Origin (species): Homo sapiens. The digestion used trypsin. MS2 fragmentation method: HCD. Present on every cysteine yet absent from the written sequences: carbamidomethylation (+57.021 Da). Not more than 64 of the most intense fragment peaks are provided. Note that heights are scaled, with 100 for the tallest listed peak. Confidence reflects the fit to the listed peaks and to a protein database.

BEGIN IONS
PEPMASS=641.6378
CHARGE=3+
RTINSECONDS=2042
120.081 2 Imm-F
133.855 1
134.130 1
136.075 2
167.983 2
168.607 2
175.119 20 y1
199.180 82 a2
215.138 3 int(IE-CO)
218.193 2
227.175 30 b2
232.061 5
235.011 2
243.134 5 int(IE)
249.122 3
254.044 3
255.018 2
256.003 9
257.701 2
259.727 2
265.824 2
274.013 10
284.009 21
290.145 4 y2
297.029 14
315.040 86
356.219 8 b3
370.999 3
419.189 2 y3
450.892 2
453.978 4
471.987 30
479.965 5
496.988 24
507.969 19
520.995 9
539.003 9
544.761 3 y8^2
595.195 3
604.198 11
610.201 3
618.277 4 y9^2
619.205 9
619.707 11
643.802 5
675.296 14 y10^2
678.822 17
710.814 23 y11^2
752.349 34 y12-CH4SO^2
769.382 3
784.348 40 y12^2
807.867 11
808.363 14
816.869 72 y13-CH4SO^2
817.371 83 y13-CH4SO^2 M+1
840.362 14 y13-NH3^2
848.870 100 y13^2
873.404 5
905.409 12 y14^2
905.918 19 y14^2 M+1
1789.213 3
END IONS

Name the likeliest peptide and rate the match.
IIEFANM(ox)QQQREEDR (99%)

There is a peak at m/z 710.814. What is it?
m/z 710.814, ion y11^2, the last 11 residues (ANMQQQREEDR), charge 2+.

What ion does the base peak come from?
m/z 848.870: y13^2, the last 13 residues (EFANMQQQREEDR), charge 2+.